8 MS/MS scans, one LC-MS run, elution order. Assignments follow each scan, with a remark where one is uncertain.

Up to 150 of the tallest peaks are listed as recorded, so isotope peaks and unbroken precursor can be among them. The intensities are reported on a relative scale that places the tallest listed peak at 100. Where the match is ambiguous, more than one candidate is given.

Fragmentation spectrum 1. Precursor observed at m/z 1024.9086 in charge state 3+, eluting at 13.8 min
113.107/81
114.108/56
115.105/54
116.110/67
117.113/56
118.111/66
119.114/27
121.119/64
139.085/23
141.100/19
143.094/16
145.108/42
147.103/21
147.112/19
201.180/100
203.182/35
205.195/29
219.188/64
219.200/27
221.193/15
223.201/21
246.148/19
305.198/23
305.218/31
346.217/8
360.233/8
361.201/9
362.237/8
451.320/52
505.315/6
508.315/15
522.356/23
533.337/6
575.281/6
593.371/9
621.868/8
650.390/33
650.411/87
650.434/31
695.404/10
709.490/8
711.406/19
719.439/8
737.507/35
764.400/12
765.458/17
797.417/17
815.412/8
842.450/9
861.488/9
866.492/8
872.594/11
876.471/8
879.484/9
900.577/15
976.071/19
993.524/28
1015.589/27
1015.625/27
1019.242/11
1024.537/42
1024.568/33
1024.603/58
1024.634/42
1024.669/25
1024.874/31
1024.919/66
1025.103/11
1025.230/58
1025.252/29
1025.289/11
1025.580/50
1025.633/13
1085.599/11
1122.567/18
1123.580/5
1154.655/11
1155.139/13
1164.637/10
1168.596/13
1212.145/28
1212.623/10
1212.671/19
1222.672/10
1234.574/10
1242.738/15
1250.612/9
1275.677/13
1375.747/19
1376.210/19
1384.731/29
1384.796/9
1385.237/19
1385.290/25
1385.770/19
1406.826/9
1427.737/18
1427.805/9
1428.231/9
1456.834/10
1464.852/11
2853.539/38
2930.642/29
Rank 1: [iTRAQ8plex]-K[iTRAQ8plex]YDLNFK[iTRAQ8plex]EENNN[Deamidated]GAAK[iTRAQ8plex]
Match confidence: near certain
Annotation: 113.11 tag reporter, 114.11 tag reporter, 115.11 tag reporter, 116.11 tag reporter, 117.11 tag reporter, 118.11 tag reporter, 119.11 tag reporter, 121.12 tag reporter, 451.32 y1, 508.32 b3++, 522.36 y2, 621.87 b5++, 650.41 y4, 695.40 b6++, 737.51 b1, 842.45 y10++, 872.59 a2, 879.48 y6, 900.58 b2, 976.07 b8++, 993.52 y7, 1015.59 b3, 1019.24 p-NH3+++, 1122.57 y8, 1154.66 b11++, 1168.60 y15++, 1212.15 b12++, 1234.57 y9-NH3, 1242.74 b5

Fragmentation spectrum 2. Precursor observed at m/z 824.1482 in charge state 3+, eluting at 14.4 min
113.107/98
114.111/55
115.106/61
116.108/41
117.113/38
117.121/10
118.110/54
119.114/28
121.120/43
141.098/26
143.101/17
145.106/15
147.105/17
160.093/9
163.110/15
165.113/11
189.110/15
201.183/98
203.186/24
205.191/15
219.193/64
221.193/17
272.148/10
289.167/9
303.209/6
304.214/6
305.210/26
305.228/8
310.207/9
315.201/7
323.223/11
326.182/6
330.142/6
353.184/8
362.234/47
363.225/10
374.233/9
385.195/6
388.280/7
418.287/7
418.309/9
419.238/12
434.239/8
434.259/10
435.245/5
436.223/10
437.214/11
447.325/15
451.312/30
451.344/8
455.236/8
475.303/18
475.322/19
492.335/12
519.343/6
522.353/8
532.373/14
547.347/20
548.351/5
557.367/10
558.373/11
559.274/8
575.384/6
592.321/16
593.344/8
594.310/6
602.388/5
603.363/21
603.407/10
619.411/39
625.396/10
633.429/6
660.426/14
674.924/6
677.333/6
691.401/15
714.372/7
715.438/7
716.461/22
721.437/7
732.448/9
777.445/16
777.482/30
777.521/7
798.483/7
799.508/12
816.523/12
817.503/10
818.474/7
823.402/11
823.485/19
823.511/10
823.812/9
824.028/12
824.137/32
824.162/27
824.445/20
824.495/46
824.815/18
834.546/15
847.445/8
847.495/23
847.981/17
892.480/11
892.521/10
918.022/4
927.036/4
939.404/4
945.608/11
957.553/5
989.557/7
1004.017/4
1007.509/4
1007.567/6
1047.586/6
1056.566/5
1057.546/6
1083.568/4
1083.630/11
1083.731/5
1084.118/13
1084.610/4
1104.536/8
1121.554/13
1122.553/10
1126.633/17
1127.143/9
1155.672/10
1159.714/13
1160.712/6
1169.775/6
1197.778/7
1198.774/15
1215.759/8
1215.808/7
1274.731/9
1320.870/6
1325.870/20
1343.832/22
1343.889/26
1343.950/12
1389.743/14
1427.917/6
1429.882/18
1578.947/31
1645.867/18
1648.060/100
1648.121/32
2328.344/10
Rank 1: [iTRAQ8plex]-GIQLTK[iTRAQ8plex]VDDN[Deamidated]GTPAK[iTRAQ8plex]
Match confidence: likely
Could also be: [iTRAQ8plex]-GIQLTK[iTRAQ8plex]VDDNGTPAK[iTRAQ8plex] with an M+1 precursor (long shot)
The 1 Da shift has two readings: isotope or deamidation.
Annotation for the leading candidate: 113.11 tag reporter, 114.11 tag reporter, 115.11 tag reporter, 116.11 tag reporter, 117.11 tag reporter, 117.12 tag reporter, 118.11 tag reporter, 119.11 tag reporter, 121.12 tag reporter, 310.21 y3++, 362.23 b1, 447.33 a2, 451.31 y1, 475.32 b2, 522.35 y2, 575.38 a3, 602.39 y3-NH3, 619.41 y3, 625.40 b6++, 716.46 b4, 732.45 b8++, 777.48 y5, 799.51 b5-H2O, 817.50 b5, 818.47 p-NH3+++, 847.50 b10++, 892.52 y6, 918.02 b12-NH3++, 989.56 y13-H2O++, 1104.54 y8-H2O, 1578.95 b9

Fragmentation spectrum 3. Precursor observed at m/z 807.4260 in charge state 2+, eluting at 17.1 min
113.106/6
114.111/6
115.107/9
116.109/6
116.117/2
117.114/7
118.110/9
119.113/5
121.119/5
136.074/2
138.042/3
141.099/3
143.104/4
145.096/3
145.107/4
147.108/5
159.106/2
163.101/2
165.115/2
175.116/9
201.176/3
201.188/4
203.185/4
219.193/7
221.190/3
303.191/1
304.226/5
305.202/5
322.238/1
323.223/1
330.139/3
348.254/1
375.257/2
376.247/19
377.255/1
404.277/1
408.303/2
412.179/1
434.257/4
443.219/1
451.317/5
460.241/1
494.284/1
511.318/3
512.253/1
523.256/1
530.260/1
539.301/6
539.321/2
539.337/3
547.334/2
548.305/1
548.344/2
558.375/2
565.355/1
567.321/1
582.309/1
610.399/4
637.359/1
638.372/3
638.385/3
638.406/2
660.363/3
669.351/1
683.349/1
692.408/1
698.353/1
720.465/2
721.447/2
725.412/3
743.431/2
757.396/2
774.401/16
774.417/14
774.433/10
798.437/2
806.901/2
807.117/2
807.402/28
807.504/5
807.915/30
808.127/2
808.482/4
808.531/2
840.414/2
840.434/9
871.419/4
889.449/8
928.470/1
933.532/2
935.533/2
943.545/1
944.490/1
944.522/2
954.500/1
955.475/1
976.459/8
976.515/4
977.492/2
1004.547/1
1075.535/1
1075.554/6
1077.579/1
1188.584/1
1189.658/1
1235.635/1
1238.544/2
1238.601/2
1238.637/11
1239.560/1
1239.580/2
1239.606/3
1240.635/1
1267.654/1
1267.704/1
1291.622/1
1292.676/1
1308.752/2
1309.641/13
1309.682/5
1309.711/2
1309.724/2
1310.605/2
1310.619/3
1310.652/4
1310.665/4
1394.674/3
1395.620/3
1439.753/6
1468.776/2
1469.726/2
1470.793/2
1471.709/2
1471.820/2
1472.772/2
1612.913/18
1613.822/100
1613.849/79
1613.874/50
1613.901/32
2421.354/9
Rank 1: [iTRAQ8plex]-AYVSN[Deamidated]NLSLGDR
Match confidence: near certain
Annotation: 113.11 tag reporter, 114.11 tag reporter, 115.11 tag reporter, 116.11 tag reporter, 116.12 tag reporter, 117.11 tag reporter, 118.11 tag reporter, 119.11 tag reporter, 121.12 tag reporter, 136.07 Imm-Y, 175.12 y1, 330.14 y3-NH3, 348.25 a1, 376.25 b1, 443.22 y4-NH3, 511.32 a2, 530.26 y5-NH3, 539.32 b2, 610.40 a3, 638.39 b3, 660.36 y6, 725.41 b4, 757.40 y7-NH3, 774.42 y7, 798.44 p-H2O++, 840.43 b5, 871.42 y8-H2O, 889.45 y8, 954.50 b6, 976.46 y9, 1075.55 y10, 1238.60 y11, 1267.70 b9, 1439.75 b11, 1613.85 p

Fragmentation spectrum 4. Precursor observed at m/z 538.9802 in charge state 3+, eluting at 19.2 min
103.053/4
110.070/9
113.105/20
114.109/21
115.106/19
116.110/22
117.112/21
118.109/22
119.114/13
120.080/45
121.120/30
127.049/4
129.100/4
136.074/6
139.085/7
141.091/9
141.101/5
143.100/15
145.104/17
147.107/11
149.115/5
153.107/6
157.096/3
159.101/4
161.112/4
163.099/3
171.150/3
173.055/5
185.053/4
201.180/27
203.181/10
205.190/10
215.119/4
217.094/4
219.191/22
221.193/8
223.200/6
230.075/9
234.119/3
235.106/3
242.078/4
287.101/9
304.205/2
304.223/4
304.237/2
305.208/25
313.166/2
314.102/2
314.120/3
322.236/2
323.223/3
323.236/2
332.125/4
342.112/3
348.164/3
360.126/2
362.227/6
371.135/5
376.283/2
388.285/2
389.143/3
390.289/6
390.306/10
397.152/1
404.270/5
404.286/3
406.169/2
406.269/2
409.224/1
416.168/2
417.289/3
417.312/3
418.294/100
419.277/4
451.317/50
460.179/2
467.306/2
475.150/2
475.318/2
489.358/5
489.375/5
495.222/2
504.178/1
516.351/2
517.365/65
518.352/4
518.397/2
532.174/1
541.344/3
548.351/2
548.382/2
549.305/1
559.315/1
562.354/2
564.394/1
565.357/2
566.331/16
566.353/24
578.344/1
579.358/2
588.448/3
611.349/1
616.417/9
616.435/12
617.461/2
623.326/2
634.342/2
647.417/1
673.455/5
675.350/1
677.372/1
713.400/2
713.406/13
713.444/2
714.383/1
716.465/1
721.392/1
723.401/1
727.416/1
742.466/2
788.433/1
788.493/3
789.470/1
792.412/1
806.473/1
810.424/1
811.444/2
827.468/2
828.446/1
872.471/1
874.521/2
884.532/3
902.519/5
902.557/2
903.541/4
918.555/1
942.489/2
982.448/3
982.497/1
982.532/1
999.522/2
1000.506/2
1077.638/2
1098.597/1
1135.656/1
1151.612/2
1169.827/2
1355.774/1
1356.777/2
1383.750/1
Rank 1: [iTRAQ8plex]-IVVGN[Deamidated]NFDK[iTRAQ8plex]
Match confidence: likely
Could also be: [iTRAQ8plex]-IVVGNN[Deamidated]FDK[iTRAQ8plex] (long shot)
The peaks do not settle the modification site.
Annotation for the leading candidate: 113.11 tag reporter, 114.11 tag reporter, 115.11 tag reporter, 116.11 tag reporter, 117.11 tag reporter, 118.11 tag reporter, 119.11 tag reporter, 121.12 tag reporter, 157.10 int. VG, 173.06 int. GN[Deamidated], 230.08 int. N[Deamidated]N, 287.10 int. GN[Deamidated]N, 390.31 a1, 418.29 b1, 451.32 y1, 489.38 a2, 517.37 b2, 566.35 y2, 588.45 a3, 616.44 b3, 673.46 b4, 713.41 y3, 788.49 b5, 810.42 y4-NH3, 827.47 y4, 884.53 b6-H2O, 902.52 b6, 942.49 y5, 982.50 y6-NH3, 999.52 y6

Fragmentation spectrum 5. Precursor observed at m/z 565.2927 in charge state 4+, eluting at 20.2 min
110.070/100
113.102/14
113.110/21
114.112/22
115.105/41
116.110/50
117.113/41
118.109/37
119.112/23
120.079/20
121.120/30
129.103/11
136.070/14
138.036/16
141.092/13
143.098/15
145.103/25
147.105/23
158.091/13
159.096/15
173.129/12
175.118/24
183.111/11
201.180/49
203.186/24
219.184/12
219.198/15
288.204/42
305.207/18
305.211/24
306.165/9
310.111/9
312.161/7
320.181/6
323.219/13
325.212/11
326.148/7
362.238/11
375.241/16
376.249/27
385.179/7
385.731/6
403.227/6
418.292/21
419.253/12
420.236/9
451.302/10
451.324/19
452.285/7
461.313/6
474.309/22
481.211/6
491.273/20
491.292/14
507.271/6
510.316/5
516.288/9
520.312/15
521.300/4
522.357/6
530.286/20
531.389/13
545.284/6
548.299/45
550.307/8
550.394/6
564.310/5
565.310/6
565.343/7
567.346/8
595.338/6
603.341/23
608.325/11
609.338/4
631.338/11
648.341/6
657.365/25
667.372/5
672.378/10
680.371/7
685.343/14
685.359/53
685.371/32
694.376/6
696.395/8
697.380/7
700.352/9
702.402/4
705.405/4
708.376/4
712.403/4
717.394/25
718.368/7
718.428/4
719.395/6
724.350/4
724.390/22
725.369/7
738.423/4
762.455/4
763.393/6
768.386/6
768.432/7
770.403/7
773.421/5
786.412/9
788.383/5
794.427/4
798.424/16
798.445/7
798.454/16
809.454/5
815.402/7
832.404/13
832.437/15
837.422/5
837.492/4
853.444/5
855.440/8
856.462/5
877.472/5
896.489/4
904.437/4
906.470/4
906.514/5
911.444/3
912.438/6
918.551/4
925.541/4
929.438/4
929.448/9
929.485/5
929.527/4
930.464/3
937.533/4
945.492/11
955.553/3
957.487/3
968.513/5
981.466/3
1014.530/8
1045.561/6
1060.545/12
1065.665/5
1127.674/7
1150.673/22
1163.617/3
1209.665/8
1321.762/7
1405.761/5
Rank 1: [iTRAQ8plex]-AN[Deamidated]GHIFNVGNPN[Deamidated]NEVTVR
Match confidence: likely
Could also be: [iTRAQ8plex]-AN[Deamidated]GHIFNVGNPNN[Deamidated]EVTVR (long shot)
The peaks do not settle the modification site.
Annotation for the leading candidate: 110.07 Imm-H, 113.10 tag reporter, 113.11 tag reporter, 114.11 tag reporter, 115.11 tag reporter, 116.11 tag reporter, 117.11 tag reporter, 118.11 tag reporter, 119.11 tag reporter, 121.12 tag reporter, 158.09 y1-NH3, 175.12 y1, 305.21 intact tag, 375.24 y3, 376.25 b1, 474.31 y4, 491.27 b2, 520.31 a3, 530.29 b7++, 548.30 b3, 603.34 y5, 608.33 b9++, 657.37 a4, 685.36 b4, 700.35 y6-NH3, 717.39 y6, 798.45 b5, 815.40 y7-NH3, 832.40 y7, 911.44 y8-H2O, 912.44 y8-NH3, 929.49 y8, 945.49 b6

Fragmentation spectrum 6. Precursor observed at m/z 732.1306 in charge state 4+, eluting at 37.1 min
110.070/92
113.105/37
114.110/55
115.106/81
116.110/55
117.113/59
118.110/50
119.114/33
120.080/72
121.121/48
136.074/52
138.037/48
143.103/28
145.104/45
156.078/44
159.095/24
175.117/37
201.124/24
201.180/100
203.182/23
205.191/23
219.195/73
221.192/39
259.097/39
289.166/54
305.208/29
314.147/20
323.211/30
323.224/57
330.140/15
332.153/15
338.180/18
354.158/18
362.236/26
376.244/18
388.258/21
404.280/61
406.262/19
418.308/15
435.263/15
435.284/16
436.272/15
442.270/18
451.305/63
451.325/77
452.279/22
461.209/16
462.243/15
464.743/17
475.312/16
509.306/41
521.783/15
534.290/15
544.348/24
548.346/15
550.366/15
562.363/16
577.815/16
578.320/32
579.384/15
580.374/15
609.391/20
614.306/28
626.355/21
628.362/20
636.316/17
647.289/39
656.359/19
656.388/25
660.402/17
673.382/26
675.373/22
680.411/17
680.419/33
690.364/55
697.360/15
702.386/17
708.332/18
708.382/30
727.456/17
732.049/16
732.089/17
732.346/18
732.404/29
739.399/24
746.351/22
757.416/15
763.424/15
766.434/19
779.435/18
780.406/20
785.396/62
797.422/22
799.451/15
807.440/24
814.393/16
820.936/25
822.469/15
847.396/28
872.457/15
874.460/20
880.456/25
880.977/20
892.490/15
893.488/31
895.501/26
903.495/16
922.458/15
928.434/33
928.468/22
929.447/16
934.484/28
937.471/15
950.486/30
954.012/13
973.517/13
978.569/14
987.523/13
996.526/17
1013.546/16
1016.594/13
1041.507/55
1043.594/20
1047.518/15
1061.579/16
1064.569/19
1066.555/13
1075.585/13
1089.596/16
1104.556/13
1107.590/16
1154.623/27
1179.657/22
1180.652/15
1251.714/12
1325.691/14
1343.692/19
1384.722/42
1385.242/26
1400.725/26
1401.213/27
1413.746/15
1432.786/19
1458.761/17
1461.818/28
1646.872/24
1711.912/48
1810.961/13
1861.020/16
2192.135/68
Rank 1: [iTRAQ8plex]-HADADNILVIQQGQATVTVAN[Deamidated]GN[Deamidated]NR
Match confidence: toss-up
Could also be: [iTRAQ8plex]-HADADNILVIQQGQATVTVAN[Deamidated]GNN[Deamidated]R (long shot)
The peaks do not settle the modification site.
Annotation for the leading candidate: 110.07 Imm-H, 113.11 tag reporter, 114.11 tag reporter, 115.11 tag reporter, 116.11 tag reporter, 117.11 tag reporter, 118.11 tag reporter, 119.11 tag reporter, 121.12 tag reporter, 175.12 y1, 289.17 y2, 442.27 b1, 461.21 y4, 577.82 b8++, 675.37 b10-NH3++, 739.40 b11-NH3++, 746.35 y7, 814.39 b5, 847.40 y8, 928.43 b6, 934.48 y18-NH3++, 1041.51 b7, 1047.52 y10, 1154.62 b8, 1861.02 b15-H2O

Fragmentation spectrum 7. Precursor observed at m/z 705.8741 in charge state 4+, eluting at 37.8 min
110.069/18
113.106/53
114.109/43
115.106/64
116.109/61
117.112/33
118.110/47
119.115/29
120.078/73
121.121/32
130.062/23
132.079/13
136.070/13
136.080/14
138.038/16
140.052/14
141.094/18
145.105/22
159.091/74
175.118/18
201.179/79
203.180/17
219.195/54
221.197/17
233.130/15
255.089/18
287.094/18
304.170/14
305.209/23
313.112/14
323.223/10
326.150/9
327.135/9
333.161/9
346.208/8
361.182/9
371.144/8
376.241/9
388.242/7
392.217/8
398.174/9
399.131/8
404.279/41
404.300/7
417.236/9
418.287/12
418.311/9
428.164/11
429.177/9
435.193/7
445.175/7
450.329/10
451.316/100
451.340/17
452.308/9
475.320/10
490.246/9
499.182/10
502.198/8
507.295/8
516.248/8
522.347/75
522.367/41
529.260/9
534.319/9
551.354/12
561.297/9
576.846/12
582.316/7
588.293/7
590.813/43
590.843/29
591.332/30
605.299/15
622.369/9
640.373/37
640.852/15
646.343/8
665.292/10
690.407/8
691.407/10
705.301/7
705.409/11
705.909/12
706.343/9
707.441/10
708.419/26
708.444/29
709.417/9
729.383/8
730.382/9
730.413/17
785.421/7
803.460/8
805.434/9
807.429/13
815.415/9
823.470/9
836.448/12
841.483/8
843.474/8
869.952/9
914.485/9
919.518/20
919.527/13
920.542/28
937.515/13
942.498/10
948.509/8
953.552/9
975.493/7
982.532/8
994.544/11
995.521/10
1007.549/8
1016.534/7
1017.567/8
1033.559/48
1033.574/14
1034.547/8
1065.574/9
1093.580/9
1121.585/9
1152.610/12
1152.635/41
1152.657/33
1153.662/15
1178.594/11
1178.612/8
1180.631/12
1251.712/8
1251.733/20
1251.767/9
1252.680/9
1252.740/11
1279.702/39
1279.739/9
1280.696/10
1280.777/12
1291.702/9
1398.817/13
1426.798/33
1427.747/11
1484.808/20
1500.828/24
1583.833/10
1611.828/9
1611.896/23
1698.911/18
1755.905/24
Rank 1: [iTRAQ8plex]-VFRPDNFVFGQSGAGNNWAK[iTRAQ8plex] with an M+1 precursor
Match confidence: long shot
Could also be: [iTRAQ8plex]-VFRPDNFVFGQSGAGNN[Deamidated]WAK[iTRAQ8plex] (long shot); [iTRAQ8plex]-VFRPDNFVFGQSGAGN[Deamidated]NWAK[iTRAQ8plex] (long shot)
Annotation for the leading candidate: 113.11 tag reporter, 114.11 tag reporter, 115.11 tag reporter, 116.11 tag reporter, 117.11 tag reporter, 118.11 tag reporter, 119.12 tag reporter, 121.12 tag reporter, 159.09 Imm-W, 305.21 intact tag, 346.21 y3-NH3++, 361.18 int. NFV, 404.28 b1, 451.32 y1, 522.35 y2, 551.35 b2, 561.30 y8++, 582.32 b7-NH3++, 590.81 b7++, 691.41 y3-NH3, 708.44 y3, 805.43 y4-NH3, 869.95 b13-NH3++, 919.53 b5, 942.50 b15++, 1016.53 b6-NH3, 1033.57 b6, 1121.59 y8, 1152.64 a7, 1180.63 b7, 1251.71 a8, 1279.70 b8, 1280.70 b8 isotope, 1426.80 b9, 1611.83 b11, 1698.91 b12, 1755.91 b13

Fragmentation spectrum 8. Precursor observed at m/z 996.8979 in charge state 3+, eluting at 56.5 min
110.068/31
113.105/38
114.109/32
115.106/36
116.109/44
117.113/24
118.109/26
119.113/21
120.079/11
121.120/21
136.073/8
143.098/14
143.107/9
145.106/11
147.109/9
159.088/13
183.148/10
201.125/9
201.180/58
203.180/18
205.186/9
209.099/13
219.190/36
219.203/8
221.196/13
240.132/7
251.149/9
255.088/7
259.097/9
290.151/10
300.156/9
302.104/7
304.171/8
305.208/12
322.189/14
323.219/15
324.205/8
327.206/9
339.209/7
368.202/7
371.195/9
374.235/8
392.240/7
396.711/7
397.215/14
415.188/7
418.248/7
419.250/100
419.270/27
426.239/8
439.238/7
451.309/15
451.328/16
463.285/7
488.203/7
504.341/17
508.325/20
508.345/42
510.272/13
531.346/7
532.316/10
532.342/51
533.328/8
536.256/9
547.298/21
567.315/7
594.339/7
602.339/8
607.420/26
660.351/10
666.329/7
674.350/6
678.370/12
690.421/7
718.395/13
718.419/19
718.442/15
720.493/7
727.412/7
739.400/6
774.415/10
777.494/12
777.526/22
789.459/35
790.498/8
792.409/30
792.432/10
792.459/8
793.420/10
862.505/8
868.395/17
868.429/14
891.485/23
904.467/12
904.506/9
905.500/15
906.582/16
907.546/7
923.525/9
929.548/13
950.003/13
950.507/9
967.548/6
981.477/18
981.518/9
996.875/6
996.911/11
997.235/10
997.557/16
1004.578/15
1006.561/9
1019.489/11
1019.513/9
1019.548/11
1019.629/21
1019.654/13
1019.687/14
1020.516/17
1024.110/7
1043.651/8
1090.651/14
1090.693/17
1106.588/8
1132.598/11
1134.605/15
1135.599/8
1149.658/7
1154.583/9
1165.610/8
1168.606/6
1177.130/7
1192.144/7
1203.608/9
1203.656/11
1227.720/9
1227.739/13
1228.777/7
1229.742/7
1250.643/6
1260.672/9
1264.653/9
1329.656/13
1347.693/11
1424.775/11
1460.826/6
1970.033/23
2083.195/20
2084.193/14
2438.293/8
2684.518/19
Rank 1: [iTRAQ8plex]-NIWAN[Deamidated]DLAGSLSTLHALEGIVGK[iTRAQ8plex]
Match confidence: very likely
Annotation: 110.07 Imm-H, 113.11 tag reporter, 114.11 tag reporter, 115.11 tag reporter, 116.11 tag reporter, 117.11 tag reporter, 118.11 tag reporter, 119.11 tag reporter, 121.12 tag reporter, 300.16 int. DLA, 322.19 int. LHA, 327.21 int. GIVG, 371.20 int. ALEG, 419.25 b1, 451.33 y1, 504.34 a2, 508.35 y2, 532.34 b2, 607.42 y3, 690.42 a3, 718.42 b3, 720.49 y4, 777.53 y5, 789.46 b4, 904.47 b5, 950.00 b15++, 950.51 b15++ isotope, 1019.51 b6, 1019.63 y7, 1090.69 y8, 1106.59 b18++, 1132.60 b7, 1203.66 b8, 1227.74 y9, 1260.67 b9, 1329.66 b10-H2O, 1347.69 b10, 1970.03 b16

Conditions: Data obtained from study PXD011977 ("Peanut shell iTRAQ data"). organism=Arachis hypogaea. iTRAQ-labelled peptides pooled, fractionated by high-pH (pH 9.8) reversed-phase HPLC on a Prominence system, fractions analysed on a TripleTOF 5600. Experimental condition: run type: fraction series; material: shell; extract: high-pH reversed-phase peptide fraction; itraq channels: mixed treatment conditions. Peptides were produced with trypsin as the protease. The experiment used TripleTOF 5600 as its mass spectrometer.